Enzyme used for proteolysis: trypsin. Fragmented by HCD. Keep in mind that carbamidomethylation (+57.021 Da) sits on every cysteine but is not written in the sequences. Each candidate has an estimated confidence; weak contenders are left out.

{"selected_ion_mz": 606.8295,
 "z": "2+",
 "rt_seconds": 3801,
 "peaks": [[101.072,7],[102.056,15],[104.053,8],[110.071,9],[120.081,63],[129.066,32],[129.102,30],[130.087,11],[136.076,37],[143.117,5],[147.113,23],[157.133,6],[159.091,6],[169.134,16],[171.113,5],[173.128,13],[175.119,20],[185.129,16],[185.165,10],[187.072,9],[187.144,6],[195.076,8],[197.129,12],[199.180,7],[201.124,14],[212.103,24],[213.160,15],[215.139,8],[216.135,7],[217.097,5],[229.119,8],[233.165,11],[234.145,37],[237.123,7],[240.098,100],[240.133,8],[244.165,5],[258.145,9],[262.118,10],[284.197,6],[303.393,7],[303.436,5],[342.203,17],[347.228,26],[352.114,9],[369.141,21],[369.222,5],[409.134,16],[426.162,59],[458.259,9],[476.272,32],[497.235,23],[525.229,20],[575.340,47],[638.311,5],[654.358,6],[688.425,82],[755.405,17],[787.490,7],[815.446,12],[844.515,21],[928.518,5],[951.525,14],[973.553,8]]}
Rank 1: (pyro)-QQEGVIVELSK 70%; alternatively (pyro)-QQEGVIVEISK 30%
Leucine and isoleucine cannot be told apart here.
Marked peaks under the best match:
101.072: imm Q
102.056: imm E
129.102: y1-H2O
130.087: y1-NH3
147.113: y1
173.128: int(LS-CO)
185.165: int(VI-CO)
187.072: int(EG)
201.124: int(LS)
212.103: a2
213.160: int(VI)
216.135: y2-H2O
229.119: int(VE)
234.145: y2
240.098: b2
342.203: int(IVE)
347.228: y3
352.114: b3-NH3
369.141: b3
409.134: b4-NH3
426.162: b4
458.259: y4-H2O
476.272: y4
497.235: a5
525.229: b5
575.340: y5
638.311: b6
688.425: y6
787.490: y7
844.515: y8
973.553: y9
Likely interfering peptide: FNPVTGEVPPR, charge 2, m/z 606.82; its peaks: y1 175.119, b2 262.118, y3 369.222, y6 654.358, y7 755.405, y9 951.525